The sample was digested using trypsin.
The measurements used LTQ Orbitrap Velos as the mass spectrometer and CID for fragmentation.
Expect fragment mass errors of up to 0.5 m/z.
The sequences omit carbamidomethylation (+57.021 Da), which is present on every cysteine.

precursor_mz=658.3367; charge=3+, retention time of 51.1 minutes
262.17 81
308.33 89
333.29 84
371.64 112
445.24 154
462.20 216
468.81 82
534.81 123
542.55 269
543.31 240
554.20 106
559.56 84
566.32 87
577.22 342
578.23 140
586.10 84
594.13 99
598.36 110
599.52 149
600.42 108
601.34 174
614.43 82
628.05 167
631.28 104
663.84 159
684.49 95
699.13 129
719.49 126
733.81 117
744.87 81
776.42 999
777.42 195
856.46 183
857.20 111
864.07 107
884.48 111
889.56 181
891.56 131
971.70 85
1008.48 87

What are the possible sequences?
1. ANLEKAQSELLGAADEASR, 99%

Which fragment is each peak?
{"y(2)": 262.17, "y(3)": 333.29, "y(9)++ or y(4)-NH3": 445.24, "y(4)": 462.20, "y(11)++": 566.32, "y(5)": 577.22, "y(5) isotope": 578.23, "b(11)++": 599.52, "b(12)++": 628.05, "y(6)-NH3": 631.28, "b(13)++": 663.84, "b(14)++": 699.13, "y(7)": 719.49, "y(8)": 776.42, "y(8) isotope": 777.42, "b(17)++": 856.46, "y(9)": 889.56, "b(9)": 971.70}

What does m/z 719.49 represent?
m/z 719.49 is identified as y(7), representing the last 7 residues (AADEASR), charge 1+.

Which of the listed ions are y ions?
y2, y3, y4, y5, y7, y8, y9 and y11.

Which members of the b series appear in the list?
b9, b11, b12, b13, b14 and b17.